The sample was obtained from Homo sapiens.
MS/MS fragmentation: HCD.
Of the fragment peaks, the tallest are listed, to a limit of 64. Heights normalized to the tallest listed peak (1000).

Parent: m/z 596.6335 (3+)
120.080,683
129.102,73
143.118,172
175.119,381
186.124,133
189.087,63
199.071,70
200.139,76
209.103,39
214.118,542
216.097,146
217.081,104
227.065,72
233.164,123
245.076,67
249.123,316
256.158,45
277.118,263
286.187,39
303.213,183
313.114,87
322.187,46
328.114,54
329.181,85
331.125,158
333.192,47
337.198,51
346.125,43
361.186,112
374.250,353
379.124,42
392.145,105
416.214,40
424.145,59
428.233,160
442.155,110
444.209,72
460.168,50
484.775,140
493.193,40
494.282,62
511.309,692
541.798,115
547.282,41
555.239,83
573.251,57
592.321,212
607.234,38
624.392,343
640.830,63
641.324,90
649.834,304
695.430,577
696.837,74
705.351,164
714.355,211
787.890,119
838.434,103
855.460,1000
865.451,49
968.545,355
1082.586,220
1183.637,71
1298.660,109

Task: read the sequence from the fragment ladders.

The precursor sits at m/z 596.6335 with charge 3+, so the neutral mass is 1786.879 Da.

Start at 19.018 (water plus a proton) and follow the y series from the C-terminus:
y1 175.119: +156.101 = R
y2 303.213: +128.094 = K
y3 374.250: +71.037 = A
y4 511.309: +137.059 = H
y5 624.392: +113.083 = L/I
y6 695.430: +71.038 = A
y7 855.460: +160.030 = C(+57.02)
y8 968.545: +113.085 = L/I
y9 1082.586: +114.041 = N
y10 1183.637: +101.051 = T
y11 1298.660: +115.023 = D
Subtract the last y ion from the whole peptide (MH+): 489.23 = residues left unassigned

b ladder as read from the N-terminus, with a proton (1.007) as the base:
b2 214.118: +213.111 = a gap that could be G + R, or N + V
b3 361.186: +147.068 = F

From b 361.186, y 1298.660 and the neutral mass: 129.05 = E

Combined: {213.111}FEDTNLC[Carbamidomethyl]ALHAKR. These steps give only the mass of each gap. I and L are not distinguished.

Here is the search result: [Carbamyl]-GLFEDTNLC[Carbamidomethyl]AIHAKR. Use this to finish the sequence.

213.111: [Carbamyl]-GL, 213.111 by calculation
Whole peptide: calculated 1786.878 Da, measured 1786.879.

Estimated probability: 99%
Annotation: 120.080 immonium F; 175.119 y1; 186.124 a2; 189.087 int DT-CO; 199.071 int DT-H2O; 200.139 int AK; 209.103 int HA; 214.118 b2; 216.097 int TN; 217.081 int DT; 227.065 int ED-H2O; 245.076 int ED; 249.123 int FE-CO; 256.158 y4++; 277.118 int FE; 286.187 y2-NH3; 303.213 y2; 313.114 int DTN-H2O; 322.187 int AIH; 328.114 int EDT-H2O; 329.181 int TNL; 331.125 int DTN; 333.192 a3; 337.198 int HAK; 346.125 int EDT; 361.186 b3; 374.250 y3; 392.145 int FED; 428.233 y7++; 444.209 int DTNL; 460.168 int EDTN; 484.775 y8++; 493.193 int FEDT; 494.282 y4-NH3; 511.309 y4; 541.798 y9++; 592.321 y10++; 624.392 y5; 640.830 y11-H2O++; 641.324 y11-NH3++; 649.834 y11++; 695.430 y6; 705.351 y12-H2O++; 714.355 y12++; 787.890 y13++; 838.434 y7-NH3; 855.460 y7; 968.545 y8; 1082.586 y9; 1183.637 y10; 1298.660 y11